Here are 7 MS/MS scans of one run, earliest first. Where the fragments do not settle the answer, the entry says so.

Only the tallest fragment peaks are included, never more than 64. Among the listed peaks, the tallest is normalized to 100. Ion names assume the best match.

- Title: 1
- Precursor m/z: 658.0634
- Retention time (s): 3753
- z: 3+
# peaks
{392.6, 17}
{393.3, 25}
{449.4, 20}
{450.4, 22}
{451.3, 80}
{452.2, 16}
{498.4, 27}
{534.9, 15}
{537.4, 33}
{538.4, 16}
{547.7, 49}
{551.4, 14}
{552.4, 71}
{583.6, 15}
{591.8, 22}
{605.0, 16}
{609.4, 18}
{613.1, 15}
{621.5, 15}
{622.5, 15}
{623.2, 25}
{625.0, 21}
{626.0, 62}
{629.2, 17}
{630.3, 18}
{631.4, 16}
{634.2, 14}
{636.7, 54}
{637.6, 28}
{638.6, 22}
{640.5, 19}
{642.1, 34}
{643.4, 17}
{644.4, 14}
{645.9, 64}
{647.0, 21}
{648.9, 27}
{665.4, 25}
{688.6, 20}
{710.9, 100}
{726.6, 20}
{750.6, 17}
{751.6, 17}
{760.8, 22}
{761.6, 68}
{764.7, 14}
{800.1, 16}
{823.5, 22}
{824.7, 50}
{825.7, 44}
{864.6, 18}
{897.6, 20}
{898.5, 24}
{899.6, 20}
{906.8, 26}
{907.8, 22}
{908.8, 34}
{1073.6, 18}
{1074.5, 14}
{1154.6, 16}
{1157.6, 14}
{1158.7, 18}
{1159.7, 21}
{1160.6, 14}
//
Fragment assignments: no ion series assigned
Hits: no confident match

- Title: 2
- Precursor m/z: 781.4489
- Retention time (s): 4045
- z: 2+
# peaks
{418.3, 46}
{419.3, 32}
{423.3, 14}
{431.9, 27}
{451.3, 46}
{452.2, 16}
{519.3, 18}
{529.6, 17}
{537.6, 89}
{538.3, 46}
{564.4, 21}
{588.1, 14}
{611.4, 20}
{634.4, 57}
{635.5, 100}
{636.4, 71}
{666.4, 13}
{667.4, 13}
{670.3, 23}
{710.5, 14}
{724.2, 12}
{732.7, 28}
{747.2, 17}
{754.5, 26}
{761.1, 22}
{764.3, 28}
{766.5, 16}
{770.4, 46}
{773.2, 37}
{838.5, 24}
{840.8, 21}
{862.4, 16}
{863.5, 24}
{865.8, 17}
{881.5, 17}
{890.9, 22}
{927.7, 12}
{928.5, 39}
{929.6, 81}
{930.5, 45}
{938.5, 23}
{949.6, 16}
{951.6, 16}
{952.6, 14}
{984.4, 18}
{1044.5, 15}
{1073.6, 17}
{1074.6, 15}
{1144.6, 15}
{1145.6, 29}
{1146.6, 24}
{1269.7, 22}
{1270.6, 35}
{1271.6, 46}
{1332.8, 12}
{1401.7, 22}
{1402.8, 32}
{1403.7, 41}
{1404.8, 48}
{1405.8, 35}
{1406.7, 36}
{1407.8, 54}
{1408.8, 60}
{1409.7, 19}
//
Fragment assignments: 451.3 [y1]; 611.4 [y2]; 724.2 [y3]; 928.5 [y5]; 1144.6 [y7]; 418.3 [b1]; 519.3 [b2]; 634.4 [b3]; 838.5 [b5]; 951.6 [b6]; 452.2 [y1 M+1]
Hits:
* [+304.2071]-ITDFGLC[+57.0215]K[+304.2071], probability 0.70
* [+304.2071]-LTDFGLC[+57.0215]K[+304.2071], probability 0.05

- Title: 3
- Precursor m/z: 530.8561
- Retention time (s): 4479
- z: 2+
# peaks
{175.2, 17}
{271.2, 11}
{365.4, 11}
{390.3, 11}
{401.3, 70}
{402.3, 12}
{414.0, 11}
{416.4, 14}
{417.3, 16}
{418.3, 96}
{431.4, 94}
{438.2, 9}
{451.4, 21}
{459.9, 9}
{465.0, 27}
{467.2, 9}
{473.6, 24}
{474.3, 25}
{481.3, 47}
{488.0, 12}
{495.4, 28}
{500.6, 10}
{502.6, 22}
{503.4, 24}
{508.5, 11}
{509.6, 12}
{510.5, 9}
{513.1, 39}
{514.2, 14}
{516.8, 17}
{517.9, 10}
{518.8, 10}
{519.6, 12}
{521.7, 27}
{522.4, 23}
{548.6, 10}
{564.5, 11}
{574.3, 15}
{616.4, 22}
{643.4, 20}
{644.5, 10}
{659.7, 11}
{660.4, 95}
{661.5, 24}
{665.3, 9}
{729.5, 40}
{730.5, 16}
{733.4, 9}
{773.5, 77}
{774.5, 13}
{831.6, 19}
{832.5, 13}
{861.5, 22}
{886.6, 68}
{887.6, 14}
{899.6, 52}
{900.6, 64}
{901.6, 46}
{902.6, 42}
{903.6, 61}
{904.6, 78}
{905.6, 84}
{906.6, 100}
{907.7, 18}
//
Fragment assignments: no ion series assigned
Hits: unassigned

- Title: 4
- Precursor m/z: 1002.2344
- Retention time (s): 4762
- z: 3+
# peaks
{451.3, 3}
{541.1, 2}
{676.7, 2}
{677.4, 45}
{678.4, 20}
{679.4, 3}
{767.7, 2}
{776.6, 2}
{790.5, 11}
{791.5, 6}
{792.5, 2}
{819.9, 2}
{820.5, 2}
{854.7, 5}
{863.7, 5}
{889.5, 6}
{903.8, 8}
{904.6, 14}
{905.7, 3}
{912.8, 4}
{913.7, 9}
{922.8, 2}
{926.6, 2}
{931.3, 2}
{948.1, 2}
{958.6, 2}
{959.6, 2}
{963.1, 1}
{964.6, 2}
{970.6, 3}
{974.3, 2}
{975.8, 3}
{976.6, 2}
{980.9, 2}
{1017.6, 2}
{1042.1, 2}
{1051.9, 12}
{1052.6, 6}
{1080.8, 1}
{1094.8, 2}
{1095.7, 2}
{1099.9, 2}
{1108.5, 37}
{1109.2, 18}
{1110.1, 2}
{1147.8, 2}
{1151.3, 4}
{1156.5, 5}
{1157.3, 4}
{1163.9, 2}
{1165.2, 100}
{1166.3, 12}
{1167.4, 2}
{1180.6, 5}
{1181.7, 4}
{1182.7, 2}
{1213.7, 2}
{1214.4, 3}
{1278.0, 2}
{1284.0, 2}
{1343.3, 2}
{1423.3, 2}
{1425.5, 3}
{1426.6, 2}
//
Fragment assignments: no ion series assigned
Hits: unassigned

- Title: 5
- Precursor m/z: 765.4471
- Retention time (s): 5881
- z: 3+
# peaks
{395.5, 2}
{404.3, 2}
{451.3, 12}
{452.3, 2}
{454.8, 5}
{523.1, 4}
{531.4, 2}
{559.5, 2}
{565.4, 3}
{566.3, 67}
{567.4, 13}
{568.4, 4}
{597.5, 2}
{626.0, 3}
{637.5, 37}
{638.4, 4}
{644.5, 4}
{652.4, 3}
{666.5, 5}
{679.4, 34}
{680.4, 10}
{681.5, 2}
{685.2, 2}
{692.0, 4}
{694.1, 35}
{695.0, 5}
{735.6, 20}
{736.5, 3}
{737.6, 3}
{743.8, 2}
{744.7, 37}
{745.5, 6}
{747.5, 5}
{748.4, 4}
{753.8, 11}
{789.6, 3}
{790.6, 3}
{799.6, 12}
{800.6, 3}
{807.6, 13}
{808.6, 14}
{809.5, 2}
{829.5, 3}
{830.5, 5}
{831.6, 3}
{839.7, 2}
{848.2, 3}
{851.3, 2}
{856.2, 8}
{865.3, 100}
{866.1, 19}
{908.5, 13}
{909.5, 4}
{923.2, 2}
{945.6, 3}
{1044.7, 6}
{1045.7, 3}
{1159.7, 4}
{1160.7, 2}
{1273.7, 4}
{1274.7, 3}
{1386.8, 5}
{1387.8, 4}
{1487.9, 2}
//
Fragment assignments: no ion series assigned
Hits: no reliable match

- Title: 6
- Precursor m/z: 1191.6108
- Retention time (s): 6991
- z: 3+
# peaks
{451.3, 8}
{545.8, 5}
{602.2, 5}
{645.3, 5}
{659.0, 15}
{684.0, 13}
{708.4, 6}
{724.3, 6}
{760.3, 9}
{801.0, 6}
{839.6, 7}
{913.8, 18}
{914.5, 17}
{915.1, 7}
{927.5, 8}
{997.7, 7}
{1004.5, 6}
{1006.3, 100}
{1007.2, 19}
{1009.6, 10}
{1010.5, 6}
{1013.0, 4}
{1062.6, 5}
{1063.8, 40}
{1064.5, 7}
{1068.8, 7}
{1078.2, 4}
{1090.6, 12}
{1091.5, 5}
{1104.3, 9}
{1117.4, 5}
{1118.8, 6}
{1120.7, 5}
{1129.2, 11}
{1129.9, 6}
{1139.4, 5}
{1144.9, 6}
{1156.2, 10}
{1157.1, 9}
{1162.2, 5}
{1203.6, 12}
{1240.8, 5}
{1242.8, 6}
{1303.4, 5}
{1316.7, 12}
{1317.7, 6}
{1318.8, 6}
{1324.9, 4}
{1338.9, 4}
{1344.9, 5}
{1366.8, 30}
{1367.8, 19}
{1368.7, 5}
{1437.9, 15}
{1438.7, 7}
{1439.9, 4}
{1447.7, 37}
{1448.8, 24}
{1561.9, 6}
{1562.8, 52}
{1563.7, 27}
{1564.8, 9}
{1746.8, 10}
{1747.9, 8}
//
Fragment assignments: no ion series assigned
Hits: none found

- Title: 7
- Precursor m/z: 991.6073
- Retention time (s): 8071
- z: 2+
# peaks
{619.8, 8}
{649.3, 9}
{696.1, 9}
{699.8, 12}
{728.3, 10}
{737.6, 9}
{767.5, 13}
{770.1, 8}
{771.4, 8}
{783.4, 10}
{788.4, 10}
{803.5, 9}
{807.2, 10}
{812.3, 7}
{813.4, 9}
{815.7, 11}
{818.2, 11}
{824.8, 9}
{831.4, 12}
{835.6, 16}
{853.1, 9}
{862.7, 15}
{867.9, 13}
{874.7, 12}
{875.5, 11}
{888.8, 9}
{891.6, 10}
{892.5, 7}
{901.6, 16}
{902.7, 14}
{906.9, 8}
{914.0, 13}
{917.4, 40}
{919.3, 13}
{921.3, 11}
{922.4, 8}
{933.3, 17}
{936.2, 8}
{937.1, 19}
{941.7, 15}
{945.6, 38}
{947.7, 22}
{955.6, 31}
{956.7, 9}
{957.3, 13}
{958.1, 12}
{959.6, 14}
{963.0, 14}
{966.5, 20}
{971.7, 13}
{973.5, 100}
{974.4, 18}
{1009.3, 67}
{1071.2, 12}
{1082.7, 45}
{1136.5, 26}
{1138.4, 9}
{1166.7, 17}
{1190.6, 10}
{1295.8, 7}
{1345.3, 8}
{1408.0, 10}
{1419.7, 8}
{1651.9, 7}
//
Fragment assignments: no ion series assigned
Hits: unknown

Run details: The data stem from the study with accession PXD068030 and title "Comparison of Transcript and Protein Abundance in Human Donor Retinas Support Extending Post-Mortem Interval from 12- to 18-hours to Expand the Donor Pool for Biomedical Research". The sample under study is from Homo sapiens. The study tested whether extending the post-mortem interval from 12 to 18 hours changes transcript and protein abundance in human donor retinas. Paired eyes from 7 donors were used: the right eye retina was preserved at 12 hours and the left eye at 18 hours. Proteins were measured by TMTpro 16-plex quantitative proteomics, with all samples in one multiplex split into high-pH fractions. Sample conditions: material: retina (macular punch inferior to fovea); mixed in multiplex: post-mortem interval 12 h and 18 h, 7 donors; fraction: high pH fraction 32% acetonitrile. For digestion, trypsin was used. Which instrument and fragmentation? Orbitrap Eclipse and CID. Fragment m/z values are accurate only to about 0.5.